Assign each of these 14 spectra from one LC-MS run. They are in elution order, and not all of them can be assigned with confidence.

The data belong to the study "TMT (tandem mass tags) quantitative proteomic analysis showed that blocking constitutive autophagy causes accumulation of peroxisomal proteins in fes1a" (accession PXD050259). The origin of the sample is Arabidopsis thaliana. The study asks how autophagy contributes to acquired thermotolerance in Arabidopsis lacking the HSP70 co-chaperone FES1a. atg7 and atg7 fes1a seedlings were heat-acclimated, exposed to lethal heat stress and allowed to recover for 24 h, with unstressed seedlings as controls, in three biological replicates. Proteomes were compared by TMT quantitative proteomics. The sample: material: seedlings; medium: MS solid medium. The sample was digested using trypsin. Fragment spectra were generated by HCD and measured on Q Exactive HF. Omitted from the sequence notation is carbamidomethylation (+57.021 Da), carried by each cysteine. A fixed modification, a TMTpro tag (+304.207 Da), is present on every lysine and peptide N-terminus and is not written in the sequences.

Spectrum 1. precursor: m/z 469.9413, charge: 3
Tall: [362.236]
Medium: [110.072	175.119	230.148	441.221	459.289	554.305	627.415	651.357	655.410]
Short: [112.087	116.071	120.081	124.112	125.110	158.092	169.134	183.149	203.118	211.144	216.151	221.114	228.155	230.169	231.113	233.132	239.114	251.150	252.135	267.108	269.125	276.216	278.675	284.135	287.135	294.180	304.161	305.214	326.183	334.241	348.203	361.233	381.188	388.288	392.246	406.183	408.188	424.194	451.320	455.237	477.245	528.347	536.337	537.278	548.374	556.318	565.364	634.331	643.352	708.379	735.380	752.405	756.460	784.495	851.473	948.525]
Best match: GPPVTPLHER via the M+1 peak (firm)
Labelled peaks: 110.072 (immonium H), 112.087 (immonium R-NH3), 158.092 (y1-NH3), 175.119 (y1), 183.149 (internal PL-CO), 211.144 (internal PL), 221.114 (y3++), 239.114 (internal HE-CO), 251.150 (internal LH), 267.108 (internal HE), 287.135 (y2-NH3), 294.180 (internal PPV), 304.161 (y2), 305.214 (cleaved tag), 326.183 (y5++), 334.241 (a1), 348.203 (internal PLH), 362.236 (b1), 424.194 (y3-NH3), 441.221 (y3), 459.289 (b2), 477.245 (internal PLHE), 528.347 (a3), 537.278 (y4-NH3), 554.305 (y4), 627.415 (a4), 634.331 (y5-NH3), 651.357 (y5), 655.410 (b4), 735.380 (y6-NH3), 752.405 (y6), 756.460 (b5), 851.473 (y7), 948.525 (y8)

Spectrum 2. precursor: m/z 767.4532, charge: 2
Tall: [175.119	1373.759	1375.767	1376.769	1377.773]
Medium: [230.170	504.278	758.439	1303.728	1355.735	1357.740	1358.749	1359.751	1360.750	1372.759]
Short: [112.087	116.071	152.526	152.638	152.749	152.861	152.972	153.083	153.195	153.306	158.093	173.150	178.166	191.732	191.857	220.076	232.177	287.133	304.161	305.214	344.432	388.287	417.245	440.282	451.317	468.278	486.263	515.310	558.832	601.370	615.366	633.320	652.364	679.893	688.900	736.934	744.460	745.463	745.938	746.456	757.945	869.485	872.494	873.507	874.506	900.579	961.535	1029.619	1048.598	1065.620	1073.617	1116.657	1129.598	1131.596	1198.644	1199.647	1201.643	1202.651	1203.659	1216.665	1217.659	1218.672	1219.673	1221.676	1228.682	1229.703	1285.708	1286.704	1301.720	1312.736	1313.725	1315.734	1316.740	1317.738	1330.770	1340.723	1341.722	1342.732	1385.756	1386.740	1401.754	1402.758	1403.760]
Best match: YKESLER via the M+1 peak (firm)
Labelled peaks: 112.087 (immonium R-NH3), 158.093 (y1-NH3), 175.119 (y1), 287.133 (y2-NH3), 304.161 (y2), 305.214 (cleaved tag), 417.245 (y3), 440.282 (a1), 468.278 (b1), 486.263 (y4-H2O), 504.278 (y4), 558.832 (b4++), 633.320 (y5), 679.893 (b6++), 757.945 (precursor-H2O++), 758.439 (precursor-NH3++), 900.579 (b2), 1029.619 (b3), 1048.598 (y6-NH3), 1065.620 (y6), 1116.657 (b4)

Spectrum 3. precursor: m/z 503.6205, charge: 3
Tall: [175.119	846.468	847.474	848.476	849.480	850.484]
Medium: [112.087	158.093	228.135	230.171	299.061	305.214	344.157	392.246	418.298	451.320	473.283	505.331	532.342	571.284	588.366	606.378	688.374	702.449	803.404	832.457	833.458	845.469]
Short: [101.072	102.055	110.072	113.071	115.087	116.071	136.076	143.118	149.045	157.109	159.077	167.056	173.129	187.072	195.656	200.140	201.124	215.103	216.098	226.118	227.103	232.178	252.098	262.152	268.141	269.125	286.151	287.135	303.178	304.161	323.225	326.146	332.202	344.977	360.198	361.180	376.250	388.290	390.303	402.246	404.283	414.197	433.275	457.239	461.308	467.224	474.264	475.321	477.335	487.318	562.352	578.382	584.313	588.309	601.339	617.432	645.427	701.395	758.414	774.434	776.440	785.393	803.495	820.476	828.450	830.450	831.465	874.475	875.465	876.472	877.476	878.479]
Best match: SLTVDSQAVQR via the M+1 peak (firm)
Labelled peaks: 101.072 (immonium Q), 112.087 (immonium R-NH3), 157.109 (y1-H2O), 158.093 (y1-NH3), 175.119 (y1), 269.125 (internal SQA-H2O), 286.151 (y2-NH3), 287.135 (internal SQA), 303.178 (y2), 305.214 (cleaved tag), 392.246 (b1), 402.246 (y3), 473.283 (y4), 477.335 (a2), 487.318 (b2-H2O), 505.331 (b2), 578.382 (a3), 584.313 (y5-NH3), 588.366 (b3-H2O), 601.339 (y5), 606.378 (b3), 688.374 (y6), 785.393 (y7-H2O), 803.404 (y7), 820.476 (b5)

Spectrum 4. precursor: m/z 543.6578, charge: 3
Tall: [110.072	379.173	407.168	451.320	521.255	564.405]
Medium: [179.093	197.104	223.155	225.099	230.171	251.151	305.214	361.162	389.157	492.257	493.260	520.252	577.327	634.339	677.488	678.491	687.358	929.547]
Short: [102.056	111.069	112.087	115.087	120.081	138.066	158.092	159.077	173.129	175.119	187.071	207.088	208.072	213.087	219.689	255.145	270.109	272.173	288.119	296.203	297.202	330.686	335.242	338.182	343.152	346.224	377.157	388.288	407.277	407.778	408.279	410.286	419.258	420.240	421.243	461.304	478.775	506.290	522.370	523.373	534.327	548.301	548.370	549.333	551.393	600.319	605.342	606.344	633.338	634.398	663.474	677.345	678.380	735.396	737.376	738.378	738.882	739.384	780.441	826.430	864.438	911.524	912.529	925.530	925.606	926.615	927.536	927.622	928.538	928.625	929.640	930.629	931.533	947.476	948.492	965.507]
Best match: NSATGETVIK via the M+1 peak (firm)
Labelled peaks: 102.056 (immonium E), 270.109 (internal TGE-H2O), 288.119 (internal TGE), 305.214 (cleaved tag), 419.258 (b1), 451.320 (y1), 506.290 (b2), 549.333 (a3), 564.405 (y2), 577.327 (b3), 663.474 (y3), 678.380 (b4), 735.396 (b5), 864.438 (b6), 947.476 (b7-H2O)

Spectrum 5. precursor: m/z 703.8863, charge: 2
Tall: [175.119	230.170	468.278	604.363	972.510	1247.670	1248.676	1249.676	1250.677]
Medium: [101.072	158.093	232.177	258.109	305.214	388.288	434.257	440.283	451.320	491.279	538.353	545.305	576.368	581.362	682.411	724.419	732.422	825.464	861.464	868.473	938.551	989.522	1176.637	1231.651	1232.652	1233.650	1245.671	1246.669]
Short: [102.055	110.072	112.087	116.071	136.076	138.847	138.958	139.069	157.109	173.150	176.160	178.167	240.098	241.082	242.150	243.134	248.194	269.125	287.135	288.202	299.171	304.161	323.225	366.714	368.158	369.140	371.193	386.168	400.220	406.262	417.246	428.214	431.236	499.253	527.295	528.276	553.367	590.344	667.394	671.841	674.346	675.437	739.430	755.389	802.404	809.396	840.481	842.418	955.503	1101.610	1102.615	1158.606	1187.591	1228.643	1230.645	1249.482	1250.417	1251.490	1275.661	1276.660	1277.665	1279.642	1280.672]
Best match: EGIQEQLER via the M+1 peak (firm)
Labelled peaks: 101.072 (immonium Q), 102.055 (immonium E), 112.087 (immonium R-NH3), 157.109 (y1-H2O), 158.093 (y1-NH3), 175.119 (y1), 287.135 (y2-NH3), 299.171 (internal GIQ), 304.161 (y2), 305.214 (cleaved tag), 368.158 (internal QEQ-H2O), 371.193 (internal IQE), 386.168 (internal QEQ), 400.220 (y3-NH3), 406.262 (a1), 417.246 (y3), 428.214 (internal GIQE), 434.257 (b1), 491.279 (b2), 499.253 (internal IQEQ), 527.295 (y4-H2O), 528.276 (y4-NH3), 545.305 (y4), 576.368 (a3), 604.363 (b3), 674.346 (y5), 732.422 (b4), 802.404 (y6), 861.464 (b5), 972.510 (y8), 989.522 (b6), 1102.615 (b7), 1231.651 (b8), 1232.652 (b8 isotope), 1233.650 (b8 2nd isotope)

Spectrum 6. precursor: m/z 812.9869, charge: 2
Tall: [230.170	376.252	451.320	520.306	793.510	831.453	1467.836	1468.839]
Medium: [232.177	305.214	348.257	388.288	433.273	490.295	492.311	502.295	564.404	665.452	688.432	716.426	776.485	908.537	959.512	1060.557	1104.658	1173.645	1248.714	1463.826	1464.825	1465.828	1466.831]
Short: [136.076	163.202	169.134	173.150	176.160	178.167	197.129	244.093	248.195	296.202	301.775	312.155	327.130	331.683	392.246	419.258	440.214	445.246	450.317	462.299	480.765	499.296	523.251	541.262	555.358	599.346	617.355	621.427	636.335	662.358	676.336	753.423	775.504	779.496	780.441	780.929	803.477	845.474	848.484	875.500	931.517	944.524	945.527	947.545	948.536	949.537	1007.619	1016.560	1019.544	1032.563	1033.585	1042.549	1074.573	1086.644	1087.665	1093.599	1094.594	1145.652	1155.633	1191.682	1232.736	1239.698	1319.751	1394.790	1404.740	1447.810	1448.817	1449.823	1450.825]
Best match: AGSPVDQTIK via the M+1 peak (firm)
Labelled peaks: 169.134 (internal PV-CO), 197.129 (internal PV), 244.093 (internal DQ), 305.214 (cleaved tag), 312.155 (internal PVD), 348.257 (a1), 376.252 (b1), 433.273 (b2), 440.214 (internal PVDQ), 451.320 (y1), 492.311 (a3), 502.295 (b3-H2O), 520.306 (b3), 541.262 (internal PVDQT), 564.404 (y2), 599.346 (b4-H2O), 617.355 (b4), 665.452 (y3), 688.432 (a5), 716.426 (b5), 775.504 (y4-H2O), 776.485 (y4-NH3), 793.510 (y4), 803.477 (precursor-H2O++), 831.453 (b6), 908.537 (y5), 931.517 (a7), 959.512 (b7), 1032.563 (a8), 1042.549 (b8-H2O), 1060.557 (b8), 1086.644 (y7-H2O), 1104.658 (y7), 1145.652 (a9), 1155.633 (b9-H2O), 1173.645 (b9), 1191.682 (y8), 1248.714 (y9)

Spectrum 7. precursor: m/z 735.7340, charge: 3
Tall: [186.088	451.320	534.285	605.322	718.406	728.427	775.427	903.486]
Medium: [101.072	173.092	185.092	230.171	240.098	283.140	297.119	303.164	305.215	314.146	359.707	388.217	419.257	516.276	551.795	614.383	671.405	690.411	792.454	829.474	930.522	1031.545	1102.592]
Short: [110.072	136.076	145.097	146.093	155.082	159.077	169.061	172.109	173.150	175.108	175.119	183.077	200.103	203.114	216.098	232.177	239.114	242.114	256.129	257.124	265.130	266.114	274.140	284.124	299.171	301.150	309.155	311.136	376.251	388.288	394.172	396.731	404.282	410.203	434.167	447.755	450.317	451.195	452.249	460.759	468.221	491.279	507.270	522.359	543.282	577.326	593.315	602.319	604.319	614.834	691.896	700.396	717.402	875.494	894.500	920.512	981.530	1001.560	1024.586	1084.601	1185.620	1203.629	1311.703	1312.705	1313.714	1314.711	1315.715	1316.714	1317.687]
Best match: NDALGQQATATTGGYK via the M+1 peak (firm)
Labelled peaks: 101.072 (immonium Q), 136.076 (immonium Y), 145.097 (internal AT-CO), 155.082 (internal AT-H2O), 159.077 (internal TG), 172.109 (internal QA-CO), 173.092 (internal AT), 186.088 (internal GQ), 200.103 (internal QA), 216.098 (internal TGG), 256.129 (internal TAT-H2O), 257.124 (internal QQ), 274.140 (internal TAT), 283.140 (internal QAT-H2O), 299.171 (internal LGQ), 301.150 (internal QAT), 305.215 (cleaved tag), 314.146 (internal GQQ), 419.257 (b1), 451.320 (y1), 516.276 (b2-H2O), 534.285 (b2), 577.326 (a3), 605.322 (b3), 614.383 (y2), 671.405 (y3), 690.411 (a4), 700.396 (b4-H2O), 718.406 (b4), 728.427 (y4), 775.427 (b5), 829.474 (y5), 875.494 (a6), 903.486 (b6), 930.522 (y6), 1001.560 (y7), 1031.545 (b7), 1084.601 (y8-H2O), 1102.592 (b8), 1185.620 (b9-H2O), 1203.629 (b9)

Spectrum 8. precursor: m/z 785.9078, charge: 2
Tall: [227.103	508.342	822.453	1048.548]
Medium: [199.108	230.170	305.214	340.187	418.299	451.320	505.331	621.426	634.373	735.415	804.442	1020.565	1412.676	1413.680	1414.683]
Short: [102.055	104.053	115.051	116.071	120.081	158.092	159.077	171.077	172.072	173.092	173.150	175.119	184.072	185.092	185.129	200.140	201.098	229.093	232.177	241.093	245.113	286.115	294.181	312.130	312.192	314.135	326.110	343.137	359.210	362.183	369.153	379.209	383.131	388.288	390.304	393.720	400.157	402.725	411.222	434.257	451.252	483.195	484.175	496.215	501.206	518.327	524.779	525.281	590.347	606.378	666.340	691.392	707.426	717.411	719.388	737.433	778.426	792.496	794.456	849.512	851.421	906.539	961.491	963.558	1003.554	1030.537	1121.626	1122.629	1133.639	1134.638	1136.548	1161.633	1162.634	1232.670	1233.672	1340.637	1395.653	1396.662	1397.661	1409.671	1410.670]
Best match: EGVENAGMVGFR via the M+1 peak (fair)
Labelled peaks: 102.055 (immonium E), 104.053 (immonium M), 120.081 (immonium F), 158.092 (y1-NH3), 175.119 (y1), 305.214 (cleaved tag), 362.183 (y3-NH3), 379.209 (y3), 434.257 (b1), 590.347 (b3), 666.340 (y6), 691.392 (a4), 719.388 (b4), 851.421 (y8), 961.491 (b7), 1136.548 (y11)

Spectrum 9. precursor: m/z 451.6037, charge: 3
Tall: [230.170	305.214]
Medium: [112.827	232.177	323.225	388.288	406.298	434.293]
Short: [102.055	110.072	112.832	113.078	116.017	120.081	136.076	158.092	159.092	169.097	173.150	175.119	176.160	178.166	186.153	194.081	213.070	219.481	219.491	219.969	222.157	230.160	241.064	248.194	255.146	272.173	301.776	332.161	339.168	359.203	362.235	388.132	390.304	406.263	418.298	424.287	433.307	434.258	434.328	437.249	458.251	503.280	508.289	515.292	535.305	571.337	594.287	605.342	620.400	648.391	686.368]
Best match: TELVPAYVR via the M+1 peak (good)
Labelled peaks: 102.055 (immonium E), 136.076 (immonium Y), 158.092 (y1-NH3), 175.119 (y1), 305.214 (cleaved tag), 406.263 (b1), 437.249 (y3), 508.289 (y4), 535.305 (b2), 605.342 (y5), 620.400 (a3), 648.391 (b3)

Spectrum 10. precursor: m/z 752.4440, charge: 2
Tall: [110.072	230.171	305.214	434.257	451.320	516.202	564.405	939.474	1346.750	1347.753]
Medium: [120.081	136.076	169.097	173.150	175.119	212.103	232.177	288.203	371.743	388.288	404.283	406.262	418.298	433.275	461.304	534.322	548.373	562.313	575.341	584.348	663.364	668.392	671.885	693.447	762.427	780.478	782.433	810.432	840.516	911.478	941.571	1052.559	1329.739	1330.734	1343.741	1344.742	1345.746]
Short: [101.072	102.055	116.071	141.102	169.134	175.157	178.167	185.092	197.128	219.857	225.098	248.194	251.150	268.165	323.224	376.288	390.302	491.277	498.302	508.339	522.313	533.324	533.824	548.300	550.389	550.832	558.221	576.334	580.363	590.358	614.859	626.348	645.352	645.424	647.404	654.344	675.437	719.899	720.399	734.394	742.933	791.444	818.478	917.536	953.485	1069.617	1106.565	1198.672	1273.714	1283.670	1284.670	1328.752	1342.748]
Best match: EQTFELK via the M+1 peak (firm)
Labelled peaks: 101.072 (immonium Q), 102.055 (immonium E), 120.081 (immonium F), 305.214 (cleaved tag), 406.262 (a1), 434.257 (b1), 451.320 (y1), 534.322 (a2), 562.313 (b2), 564.405 (y2), 645.352 (b3-H2O), 663.364 (b3), 675.437 (y3-H2O), 693.447 (y3), 742.933 (precursor-H2O++), 782.433 (a4), 810.432 (b4), 840.516 (y4), 911.478 (a5), 939.474 (b5), 941.571 (y5), 1052.559 (b6), 1069.617 (y6)

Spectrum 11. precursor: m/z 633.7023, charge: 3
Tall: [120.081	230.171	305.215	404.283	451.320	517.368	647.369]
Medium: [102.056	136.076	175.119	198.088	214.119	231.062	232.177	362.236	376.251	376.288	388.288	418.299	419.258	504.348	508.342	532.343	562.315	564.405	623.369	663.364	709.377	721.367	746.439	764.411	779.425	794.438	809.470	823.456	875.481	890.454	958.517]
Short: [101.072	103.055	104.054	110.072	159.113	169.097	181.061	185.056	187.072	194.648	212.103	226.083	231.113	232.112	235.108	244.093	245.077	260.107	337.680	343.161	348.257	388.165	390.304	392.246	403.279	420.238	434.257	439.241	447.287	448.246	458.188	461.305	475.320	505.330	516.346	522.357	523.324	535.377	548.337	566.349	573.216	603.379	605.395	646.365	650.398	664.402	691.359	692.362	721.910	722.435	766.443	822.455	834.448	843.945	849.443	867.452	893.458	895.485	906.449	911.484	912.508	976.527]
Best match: IVDNETISVDGK via the M+1 peak (good)
Labelled peaks: 102.056 (immonium E), 305.215 (cleaved tag), 390.304 (a1), 418.299 (b1), 451.320 (y1), 508.342 (y2), 517.368 (b2), 623.369 (y3), 691.359 (y10++), 722.435 (y4), 746.439 (b4), 809.470 (y5), 875.481 (b5), 958.517 (b6-H2O), 976.527 (b6)

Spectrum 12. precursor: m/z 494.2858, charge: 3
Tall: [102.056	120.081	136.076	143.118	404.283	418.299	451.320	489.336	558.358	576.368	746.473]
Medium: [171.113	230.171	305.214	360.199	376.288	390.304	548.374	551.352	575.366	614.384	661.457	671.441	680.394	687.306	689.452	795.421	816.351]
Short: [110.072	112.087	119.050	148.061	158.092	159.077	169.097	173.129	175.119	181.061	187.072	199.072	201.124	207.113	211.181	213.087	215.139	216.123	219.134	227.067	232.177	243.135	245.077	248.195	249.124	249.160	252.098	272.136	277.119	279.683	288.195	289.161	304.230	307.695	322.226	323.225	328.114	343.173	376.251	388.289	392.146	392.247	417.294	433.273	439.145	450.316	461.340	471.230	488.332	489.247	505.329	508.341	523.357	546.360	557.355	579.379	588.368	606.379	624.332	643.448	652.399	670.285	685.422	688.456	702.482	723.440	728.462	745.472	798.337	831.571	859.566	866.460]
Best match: VFEDAYK via the M+1 peak (firm)
Labelled peaks: 102.056 (immonium E), 120.081 (immonium F), 136.076 (immonium Y), 305.214 (cleaved tag), 307.695 (y2++), 376.288 (a1), 392.146 (internal FED), 404.283 (b1), 451.320 (y1), 523.357 (a2), 551.352 (b2), 614.384 (y2), 652.399 (a3), 680.394 (b3), 685.422 (y3), 795.421 (b4), 866.460 (b5)

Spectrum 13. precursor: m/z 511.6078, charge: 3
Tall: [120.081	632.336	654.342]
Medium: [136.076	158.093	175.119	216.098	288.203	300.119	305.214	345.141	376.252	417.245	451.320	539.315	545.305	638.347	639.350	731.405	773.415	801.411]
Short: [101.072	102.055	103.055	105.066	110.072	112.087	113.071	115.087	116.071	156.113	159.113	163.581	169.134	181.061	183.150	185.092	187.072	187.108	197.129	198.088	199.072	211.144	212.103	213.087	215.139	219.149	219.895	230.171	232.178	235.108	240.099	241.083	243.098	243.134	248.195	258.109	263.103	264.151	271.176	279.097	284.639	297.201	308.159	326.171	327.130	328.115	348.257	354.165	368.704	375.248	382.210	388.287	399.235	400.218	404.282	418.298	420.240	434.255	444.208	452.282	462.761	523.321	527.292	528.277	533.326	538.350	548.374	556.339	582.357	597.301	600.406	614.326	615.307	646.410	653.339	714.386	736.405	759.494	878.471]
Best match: AYDFVSQEIR via the M+1 peak (firm)
Labelled peaks: 101.072 (immonium Q), 102.055 (immonium E), 112.087 (immonium R-NH3), 120.081 (immonium F), 136.076 (immonium Y), 158.093 (y1-NH3), 159.113 (internal VS-CO), 175.119 (y1), 187.108 (internal VS), 198.088 (internal SQ-H2O), 215.139 (internal EI-CO), 216.098 (internal SQ), 235.108 (internal DF-CO), 240.099 (internal QE-H2O), 243.134 (internal EI), 258.109 (internal QE), 263.103 (internal DF), 264.151 (y4-H2O++), 271.176 (y2-NH3), 279.097 (internal YD), 288.203 (y2), 305.214 (cleaved tag), 308.159 (y5-NH3++), 327.130 (internal SQE-H2O), 345.141 (internal SQE), 348.257 (a1), 376.252 (b1), 399.235 (y3-H2O), 400.218 (y3-NH3), 417.245 (y3), 444.208 (internal VSQE), 527.292 (y4-H2O), 528.277 (y4-NH3), 539.315 (b2), 545.305 (y4), 614.326 (y5-H2O), 615.307 (y5-NH3), 632.336 (y5), 654.342 (b3), 731.405 (y6), 773.415 (a4), 801.411 (b4), 878.471 (y7)

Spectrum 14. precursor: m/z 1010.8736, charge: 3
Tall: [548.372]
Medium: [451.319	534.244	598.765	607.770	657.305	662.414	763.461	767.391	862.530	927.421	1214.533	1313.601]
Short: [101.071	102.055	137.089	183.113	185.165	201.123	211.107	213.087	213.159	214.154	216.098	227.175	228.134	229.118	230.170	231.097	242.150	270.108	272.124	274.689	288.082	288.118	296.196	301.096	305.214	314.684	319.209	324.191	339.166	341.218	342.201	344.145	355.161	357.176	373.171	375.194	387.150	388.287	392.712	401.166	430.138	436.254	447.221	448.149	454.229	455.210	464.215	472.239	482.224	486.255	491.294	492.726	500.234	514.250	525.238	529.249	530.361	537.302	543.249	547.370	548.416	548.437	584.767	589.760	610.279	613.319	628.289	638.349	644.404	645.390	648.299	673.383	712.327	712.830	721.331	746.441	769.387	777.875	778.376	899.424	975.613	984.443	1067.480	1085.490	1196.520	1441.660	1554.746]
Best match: MTTECGTEVQIVGDDLLVTNPK via the M+2 peak (firm)
Labelled peaks: 101.071 (immonium Q), 102.055 (immonium E), 183.113 (internal VT-H2O), 185.165 (internal IV-CO), 201.123 (internal VT), 211.107 (internal EV-H2O), 213.087 (internal TE-H2O), 213.159 (internal IV), 214.154 (internal QI-CO), 216.098 (internal TN), 227.175 (internal LL), 228.134 (internal VQ), 229.118 (internal EV), 231.097 (internal TE), 242.150 (internal QI), 270.108 (internal GTE-H2O), 272.124 (internal VGD), 274.689 (y2++), 288.082 (internal GDD), 288.118 (internal GTE), 305.214 (cleaved tag), 339.166 (internal EVQ-H2O), 341.218 (internal VQI), 342.201 (internal DLL), 344.145 (internal DDL), 357.176 (internal EVQ), 387.150 (internal VGDD), 401.166 (internal GDDL), 436.254 (b1), 448.149 (internal TECG), 451.319 (y1), 530.361 (y2-H2O), 537.302 (b2), 548.372 (y2), 638.349 (b3), 644.404 (y3-H2O), 645.390 (y3-NH3), 662.414 (y3), 746.441 (y4-NH3), 763.461 (y4), 767.391 (b4), 862.530 (y5), 899.424 (a5), 927.421 (b5), 975.613 (y6), 984.443 (b6), 1067.480 (b7-H2O), 1085.490 (b7), 1196.520 (b8-H2O), 1214.533 (b8), 1313.601 (b9), 1441.660 (b10), 1554.746 (b11)